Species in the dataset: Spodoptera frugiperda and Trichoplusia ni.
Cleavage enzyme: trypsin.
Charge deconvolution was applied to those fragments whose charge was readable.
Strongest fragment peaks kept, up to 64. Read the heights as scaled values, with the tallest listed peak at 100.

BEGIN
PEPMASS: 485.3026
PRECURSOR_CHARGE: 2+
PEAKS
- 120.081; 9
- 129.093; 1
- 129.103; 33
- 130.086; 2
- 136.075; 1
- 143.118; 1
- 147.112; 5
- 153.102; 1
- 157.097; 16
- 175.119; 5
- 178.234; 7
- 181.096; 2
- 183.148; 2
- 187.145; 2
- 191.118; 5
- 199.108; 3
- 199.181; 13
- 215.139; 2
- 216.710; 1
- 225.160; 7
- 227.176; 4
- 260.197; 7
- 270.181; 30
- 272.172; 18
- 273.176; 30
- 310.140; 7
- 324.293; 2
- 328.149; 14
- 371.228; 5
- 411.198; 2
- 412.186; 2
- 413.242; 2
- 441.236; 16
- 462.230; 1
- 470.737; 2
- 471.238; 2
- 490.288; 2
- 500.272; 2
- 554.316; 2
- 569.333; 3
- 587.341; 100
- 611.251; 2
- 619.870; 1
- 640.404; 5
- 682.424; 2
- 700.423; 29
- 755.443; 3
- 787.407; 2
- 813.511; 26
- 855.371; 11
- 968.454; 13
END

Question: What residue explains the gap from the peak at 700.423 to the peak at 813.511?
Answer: Observed 113.088, residue mass 113.084, matched to leucine or isoleucine (L/I).

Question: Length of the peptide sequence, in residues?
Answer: Number of residues: 9.

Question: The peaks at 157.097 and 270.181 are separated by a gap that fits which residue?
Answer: A residue mass of 113.084, that of leucine or isoleucine (L/I), matches the observed gap of 113.084.

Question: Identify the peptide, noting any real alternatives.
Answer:
1. GVLLPTEIK: 99%

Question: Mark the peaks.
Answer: 129.103 is a2, 130.086 is y1-NH3, 147.112 is y1, 157.097 is b2, 181.096 is internal PT-H2O, 199.108 is internal PT, 199.181 is internal LL-CO, 227.176 is internal LL, 260.197 is y2, 270.181 is b3, 310.140 is internal PTE-H2O, 328.149 is internal PTE, 371.228 is y3-H2O, 441.236 is internal LPTE, 490.288 is y4, 569.333 is y5-H2O, 587.341 is y5, 700.423 is y6, 813.511 is y7